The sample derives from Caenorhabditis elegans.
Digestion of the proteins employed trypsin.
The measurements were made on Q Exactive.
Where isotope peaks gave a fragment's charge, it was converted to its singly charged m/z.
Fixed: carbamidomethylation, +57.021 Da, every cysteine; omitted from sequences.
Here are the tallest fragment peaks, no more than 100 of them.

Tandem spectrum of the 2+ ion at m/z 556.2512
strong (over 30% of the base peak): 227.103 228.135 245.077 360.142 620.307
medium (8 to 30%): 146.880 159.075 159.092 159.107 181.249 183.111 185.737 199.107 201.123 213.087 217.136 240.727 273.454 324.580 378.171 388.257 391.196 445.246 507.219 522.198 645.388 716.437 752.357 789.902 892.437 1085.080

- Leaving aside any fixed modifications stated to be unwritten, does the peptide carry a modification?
  No, none to report.

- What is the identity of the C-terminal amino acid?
  Aspartate, i.e. D.

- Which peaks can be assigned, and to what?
  360.142  y3+ +PED
507.219  y4+ +F
228.135  b2+ +LN
391.196  b3+ +Y
752.357  b6+ +VDF
245.077  y2-H2O+

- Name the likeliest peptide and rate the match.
  LNYVDFPED - firm, 98%

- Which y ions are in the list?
  y3 and y4.

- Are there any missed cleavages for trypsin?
  No site was missed.

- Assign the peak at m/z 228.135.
  m/z 228.135 is labelled b2+, which refers to the first 2 residues (LN), charge 1+.

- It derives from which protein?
  Methylcrotonoyl-CoA carboxylase subunit alpha, mitochondrial (mccc-1, O45430), residues 373 to 381.